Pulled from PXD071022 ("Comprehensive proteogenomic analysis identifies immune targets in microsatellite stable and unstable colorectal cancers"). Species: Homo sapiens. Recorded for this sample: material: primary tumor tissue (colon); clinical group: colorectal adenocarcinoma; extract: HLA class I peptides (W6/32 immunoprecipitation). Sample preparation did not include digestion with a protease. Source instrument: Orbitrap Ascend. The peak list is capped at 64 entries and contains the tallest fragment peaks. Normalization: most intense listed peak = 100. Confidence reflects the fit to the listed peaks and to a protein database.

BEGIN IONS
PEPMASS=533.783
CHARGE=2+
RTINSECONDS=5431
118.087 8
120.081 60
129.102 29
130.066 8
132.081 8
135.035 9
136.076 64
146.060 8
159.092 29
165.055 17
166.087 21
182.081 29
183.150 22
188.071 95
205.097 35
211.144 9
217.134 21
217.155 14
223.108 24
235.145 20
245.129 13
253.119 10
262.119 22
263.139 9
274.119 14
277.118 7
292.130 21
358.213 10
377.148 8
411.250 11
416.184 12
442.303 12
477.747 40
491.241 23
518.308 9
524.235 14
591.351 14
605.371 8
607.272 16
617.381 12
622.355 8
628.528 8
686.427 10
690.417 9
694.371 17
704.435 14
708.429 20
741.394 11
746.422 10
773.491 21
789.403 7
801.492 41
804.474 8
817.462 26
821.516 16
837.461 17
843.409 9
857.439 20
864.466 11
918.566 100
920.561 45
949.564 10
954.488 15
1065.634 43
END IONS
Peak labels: {"205.097": "y1", "262.119": "y2", "377.148": "y3", "864.466": "y7", "591.351": "b5", "690.417": "b6", "120.081": "imm. F", "159.092": "imm. W"}
Best match: TTKFIVDGW
Confidence in the match: 0.90
Other candidates: none
Calculated monoisotopic mass: 1065.5495 Da
Intensity explained: 14%
Precursor neutral mass: 1065.551 Da
Order not fixed by the main ion series: K3-I5
Looks chimeric with: FPLTKVYVV [z=2] - y1 118.087, y2 217.155, b2 245.129, b3 358.213, b6 686.427, y6 708.429, y7 821.516, y8 918.566